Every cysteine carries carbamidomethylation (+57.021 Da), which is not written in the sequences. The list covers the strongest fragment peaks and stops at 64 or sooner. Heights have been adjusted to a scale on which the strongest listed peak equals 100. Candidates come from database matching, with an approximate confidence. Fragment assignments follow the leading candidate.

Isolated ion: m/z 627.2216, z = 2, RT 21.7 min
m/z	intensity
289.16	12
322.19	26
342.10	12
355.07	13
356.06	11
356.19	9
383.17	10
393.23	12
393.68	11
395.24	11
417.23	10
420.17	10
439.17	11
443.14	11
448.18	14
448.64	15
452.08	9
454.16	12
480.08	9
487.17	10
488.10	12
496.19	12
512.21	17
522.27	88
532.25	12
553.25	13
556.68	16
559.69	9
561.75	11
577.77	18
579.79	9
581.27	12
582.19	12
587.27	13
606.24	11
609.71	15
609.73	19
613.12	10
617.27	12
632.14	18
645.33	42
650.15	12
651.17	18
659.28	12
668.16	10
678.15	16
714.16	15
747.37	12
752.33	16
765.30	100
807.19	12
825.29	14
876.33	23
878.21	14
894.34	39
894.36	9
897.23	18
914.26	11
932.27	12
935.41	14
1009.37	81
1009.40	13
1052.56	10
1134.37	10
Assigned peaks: y2 +FR at 322.19 | y3 +A at 393.23 | y4 +E at 522.27 | y5 +Y[+79.9663] at 765.30 | y6 +E at 894.34 | y7 +D at 1009.37 | b7 at 932.27 | y6-H2O at 876.33 | y6-NH3++ at 439.17 | y7-H2O++ at 496.19 | b5-H2O at 714.16 | b7-H2O at 914.26
Top hit: EDDEY[+79.9663]EAFR
Chance of being right: 99%
PTMs: phosphorylation on Y5
Calculated monoisotopic mass: 1252.4285 Da
Precursor error: +0.1 ppm
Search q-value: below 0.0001
Protein's organism: Homo sapiens
Precursor neutral mass: 1252.429 Da

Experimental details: The sample under study is from Homo sapiens. Proteins were subjected to digestion with trypsin.